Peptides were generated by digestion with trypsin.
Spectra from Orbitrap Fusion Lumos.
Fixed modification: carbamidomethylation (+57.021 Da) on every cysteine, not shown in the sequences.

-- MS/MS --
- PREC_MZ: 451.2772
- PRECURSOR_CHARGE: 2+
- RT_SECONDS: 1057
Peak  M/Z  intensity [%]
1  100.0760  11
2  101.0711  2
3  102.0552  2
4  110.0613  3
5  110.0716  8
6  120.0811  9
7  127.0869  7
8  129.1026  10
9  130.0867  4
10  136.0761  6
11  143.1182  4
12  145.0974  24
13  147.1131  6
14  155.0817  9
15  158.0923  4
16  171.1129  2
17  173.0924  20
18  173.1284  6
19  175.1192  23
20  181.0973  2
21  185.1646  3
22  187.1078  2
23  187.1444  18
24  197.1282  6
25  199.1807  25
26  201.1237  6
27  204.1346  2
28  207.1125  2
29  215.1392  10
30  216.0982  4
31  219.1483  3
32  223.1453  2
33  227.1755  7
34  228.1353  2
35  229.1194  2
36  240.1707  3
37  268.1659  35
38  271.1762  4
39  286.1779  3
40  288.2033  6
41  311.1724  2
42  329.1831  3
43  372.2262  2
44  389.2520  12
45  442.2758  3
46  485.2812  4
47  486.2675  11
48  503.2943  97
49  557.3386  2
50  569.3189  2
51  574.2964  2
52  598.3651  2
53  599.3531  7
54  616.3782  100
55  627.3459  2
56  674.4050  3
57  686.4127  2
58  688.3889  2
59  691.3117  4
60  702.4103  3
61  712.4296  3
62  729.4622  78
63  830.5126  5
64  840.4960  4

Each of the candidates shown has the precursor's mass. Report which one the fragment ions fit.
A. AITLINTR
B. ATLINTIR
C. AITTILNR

ATLINTIR, option B. Looking at matched b and y ions, we get 5 for A, 9 for B and 4 for C.

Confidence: confident, 99%
Matched peaks:
616.3782,y5
503.2943,y4
729.4622,y6
268.1659,b3-H2O
199.1807,internal LI-CO
145.0974,a2
175.1192,y1
173.0924,b2
187.1444,internal TL-CO
389.2520,y3
486.2675,y4-NH3
215.1392,internal TL
155.0817,b2-H2O
227.1755,internal LI
599.3531,y5-NH3
288.2033,y2
197.1282,internal TL-H2O
830.5126,y7
485.2812,y4-H2O
158.0923,y1-NH3
271.1762,y2-NH3
216.0982,internal NT
329.1831,internal INT
442.2758,precursor-H2O²⁺
712.4296,y6-NH3
286.1779,b3
228.1353,internal IN
311.1724,internal INT-H2O
598.3651,y5-H2O
372.2262,y3-NH3